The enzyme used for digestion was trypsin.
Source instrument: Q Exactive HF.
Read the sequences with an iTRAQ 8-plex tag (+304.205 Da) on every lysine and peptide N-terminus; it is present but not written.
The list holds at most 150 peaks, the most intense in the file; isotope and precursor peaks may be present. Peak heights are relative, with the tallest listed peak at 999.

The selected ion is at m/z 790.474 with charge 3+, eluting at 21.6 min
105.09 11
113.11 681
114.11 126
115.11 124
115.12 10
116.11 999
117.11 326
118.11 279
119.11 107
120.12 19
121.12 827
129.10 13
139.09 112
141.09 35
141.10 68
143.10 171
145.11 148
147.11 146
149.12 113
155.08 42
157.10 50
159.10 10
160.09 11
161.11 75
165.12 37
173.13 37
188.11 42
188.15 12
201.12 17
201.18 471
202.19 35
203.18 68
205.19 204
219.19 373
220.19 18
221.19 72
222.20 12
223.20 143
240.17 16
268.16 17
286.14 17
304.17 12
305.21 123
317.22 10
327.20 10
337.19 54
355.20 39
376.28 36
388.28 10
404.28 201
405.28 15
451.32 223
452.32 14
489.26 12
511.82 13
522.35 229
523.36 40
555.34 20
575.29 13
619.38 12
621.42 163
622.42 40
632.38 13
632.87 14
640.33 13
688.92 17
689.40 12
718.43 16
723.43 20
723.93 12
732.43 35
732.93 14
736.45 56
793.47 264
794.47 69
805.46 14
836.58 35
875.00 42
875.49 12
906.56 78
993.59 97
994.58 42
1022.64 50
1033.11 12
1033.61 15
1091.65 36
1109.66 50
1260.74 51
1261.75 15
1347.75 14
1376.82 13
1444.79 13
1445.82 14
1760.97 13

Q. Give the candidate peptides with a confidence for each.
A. VKGESPGLSIGDVAK (0.99)

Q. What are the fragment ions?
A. 113.11 [reporter] | 114.11 [reporter] | 115.11 [reporter] | 115.12 [reporter] | 116.11 [reporter] | 117.11 [reporter] | 118.11 [reporter] | 119.11 [reporter] | 120.12 [reporter] | 121.12 [reporter] | 268.16 [internal PGL] | 286.14 [internal IGD] | 305.21 [intact tag] | 355.20 [internal SPGL] | 376.28 [a1+] | 404.28 [b1+] | 405.28 [b1+ M+1] | 451.32 [y1+] | 452.32 [y1+ M+1] | 511.82 [b4++] | 522.35 [y2+] | 523.36 [y2+ M+1] | 555.34 [b5++] | 621.42 [y3+] | 622.42 [y3+ M+1] | 632.38 [b7++] | 688.92 [b8++] | 718.43 [y4-H2O+] | 723.43 [b9-H2O++] | 723.93 [b9-H2O++ M+1] | 732.43 [b9++] | 732.93 [b9++ M+1] | 736.45 [y4+] | 793.47 [y5+] | 794.47 [y5+ M+1] | 836.58 [b2+] | 875.00 [b12++] | 906.56 [y6+] | 993.59 [y7+] | 1022.64 [b4+] | 1109.66 [b5+] | 1260.74 [y10+] | 1261.75 [y10+ M+1] | 1376.82 [b8+]

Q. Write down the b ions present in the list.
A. b1, b2, b4, b5, b7, b8, b9 and b12.

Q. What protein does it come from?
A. High mobility group-T protein-like (A0A3Q1GMG2), residues 112 to 126.

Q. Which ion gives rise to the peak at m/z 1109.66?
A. The signal at m/z 1109.66 is annotated b5+: the first 5 residues (VKGES), charge 1+.

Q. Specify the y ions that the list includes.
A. y1, y2, y3, y4, y5, y6, y7 and y10.